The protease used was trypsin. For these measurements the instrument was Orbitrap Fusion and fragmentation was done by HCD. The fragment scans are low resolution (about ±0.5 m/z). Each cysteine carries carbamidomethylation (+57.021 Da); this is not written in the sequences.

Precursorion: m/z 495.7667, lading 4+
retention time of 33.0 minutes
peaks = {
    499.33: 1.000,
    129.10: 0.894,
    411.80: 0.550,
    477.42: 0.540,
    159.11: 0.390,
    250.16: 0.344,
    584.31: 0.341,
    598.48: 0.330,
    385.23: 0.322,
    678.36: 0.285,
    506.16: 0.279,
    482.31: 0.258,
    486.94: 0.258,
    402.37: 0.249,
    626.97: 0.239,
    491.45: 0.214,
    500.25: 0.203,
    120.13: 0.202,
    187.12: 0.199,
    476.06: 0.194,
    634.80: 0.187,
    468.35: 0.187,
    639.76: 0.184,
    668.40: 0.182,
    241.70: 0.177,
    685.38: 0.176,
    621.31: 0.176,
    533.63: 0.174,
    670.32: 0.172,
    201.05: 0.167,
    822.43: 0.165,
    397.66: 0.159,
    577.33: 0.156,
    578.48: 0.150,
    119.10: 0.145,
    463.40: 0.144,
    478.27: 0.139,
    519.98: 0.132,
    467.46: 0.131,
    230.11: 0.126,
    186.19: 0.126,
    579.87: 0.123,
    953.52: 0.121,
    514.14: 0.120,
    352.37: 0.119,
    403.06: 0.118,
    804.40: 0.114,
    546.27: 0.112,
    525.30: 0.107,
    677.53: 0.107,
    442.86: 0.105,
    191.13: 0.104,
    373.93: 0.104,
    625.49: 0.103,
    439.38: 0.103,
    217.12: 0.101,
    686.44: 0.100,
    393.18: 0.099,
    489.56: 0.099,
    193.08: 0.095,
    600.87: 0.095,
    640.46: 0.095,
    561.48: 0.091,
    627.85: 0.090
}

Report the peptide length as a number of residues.
17 residues long.

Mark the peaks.
402.37,y3
499.33,y4
250.16,y4++
579.87,y10++
584.31,y15+++
230.11,b2
685.38,b6
822.43,b7
411.80,b7++
953.52,b8
477.42,b8++
598.48,b10++
677.53,b12++
385.23,y3-NH3
482.31,y4-NH3
804.40,b7-H2O
668.40,b6-NH3 or b12-H2O++
491.45,precursor-H2O++++
500.25,y4 13C
686.44,b6 13C

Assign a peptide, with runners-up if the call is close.
TQARVEHMLETGKPLRN - 99%

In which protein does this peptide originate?
3-hydroxyacyl-CoA dehydrogenase (NS258_07530, A0A147J9E5, Sphingomonas sanguinis), residues 759 to 775 (shared; other genes: 4).

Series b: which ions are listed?
b2, b6, b7, b8, b10 and b12.